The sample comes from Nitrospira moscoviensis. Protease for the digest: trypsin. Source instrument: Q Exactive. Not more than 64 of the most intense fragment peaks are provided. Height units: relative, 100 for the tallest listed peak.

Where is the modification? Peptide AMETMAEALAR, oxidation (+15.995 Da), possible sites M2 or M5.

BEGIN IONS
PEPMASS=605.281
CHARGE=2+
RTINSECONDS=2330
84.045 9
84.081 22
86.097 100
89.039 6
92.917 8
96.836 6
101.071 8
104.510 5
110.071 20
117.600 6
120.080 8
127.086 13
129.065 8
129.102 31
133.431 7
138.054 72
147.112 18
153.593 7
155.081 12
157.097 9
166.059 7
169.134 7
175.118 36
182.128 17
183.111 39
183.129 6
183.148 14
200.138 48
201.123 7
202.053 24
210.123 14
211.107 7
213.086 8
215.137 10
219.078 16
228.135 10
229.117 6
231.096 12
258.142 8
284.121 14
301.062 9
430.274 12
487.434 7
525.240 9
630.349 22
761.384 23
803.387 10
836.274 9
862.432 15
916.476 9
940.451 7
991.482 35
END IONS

With the modification on M2 there is a fit to b2 at 219.078, y7 at 761.384 and y9 at 991.482; with it on M5 there is not. The modification is assigned to M2: AM[+15.9949]ETMAEALAR.

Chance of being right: 99%
Peak assignments: y1 +R 175.118, y4 +ALA 430.274, y6 +AE 630.349, y7 +M 761.384, y8 +T 862.432, y9 +E 991.482, b2 +AM[+15.9949] 219.078, b2-CH4SO 155.081, b3-CH4SO 284.121, imm(E-H2O) 84.045, imm(L/I) 86.097